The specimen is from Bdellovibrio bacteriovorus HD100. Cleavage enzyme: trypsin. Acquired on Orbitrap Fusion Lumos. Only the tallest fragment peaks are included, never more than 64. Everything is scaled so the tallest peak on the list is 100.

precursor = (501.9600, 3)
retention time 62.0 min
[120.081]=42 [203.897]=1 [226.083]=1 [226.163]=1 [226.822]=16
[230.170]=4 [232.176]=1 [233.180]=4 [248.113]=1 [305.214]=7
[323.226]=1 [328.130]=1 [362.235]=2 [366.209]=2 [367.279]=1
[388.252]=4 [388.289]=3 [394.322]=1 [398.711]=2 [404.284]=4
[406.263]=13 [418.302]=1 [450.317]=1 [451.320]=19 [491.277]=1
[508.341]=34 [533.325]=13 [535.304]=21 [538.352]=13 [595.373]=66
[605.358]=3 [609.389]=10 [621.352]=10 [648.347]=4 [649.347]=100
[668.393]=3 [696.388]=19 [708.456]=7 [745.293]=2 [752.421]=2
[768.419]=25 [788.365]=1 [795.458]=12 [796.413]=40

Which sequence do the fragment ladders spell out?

From precursor m/z 501.9600 and charge 3+, the neutral mass comes to 1502.858 Da.

Stepping through the y ions from the C-terminus, beginning from water plus a proton (19.018):
y1 451.320: +432.302 = K(+304.21)
y2 508.341: +57.021 = G
y3 595.373: +87.032 = S
y4 708.456: +113.083 = L/I
Final y -> MH+: 795.41 = an unread stretch

b ladder from the N-terminus, baseline proton = 1.007:
b1 406.263: +405.256 = T with the terminal +304.21
b2 535.304: +129.041 = E
b3 649.347: +114.043 = N
b4 796.413: +147.066 = F

(tmtpro)-TENFLSGK(tmtpro) is the matched peptide, and its calculated mass is 1502.859 Da. The masses do not tell L from I, so that choice is not read from the ladders.

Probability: 99%
Interpreted peaks:
y1	451.320
y1++	226.163
y2	508.341
y3	595.373
y4	708.456
b1	406.263
b2	535.304
b3	649.347
b4	796.413
a3	621.352
a4	768.419
imm(F)	120.081
tag ion	305.214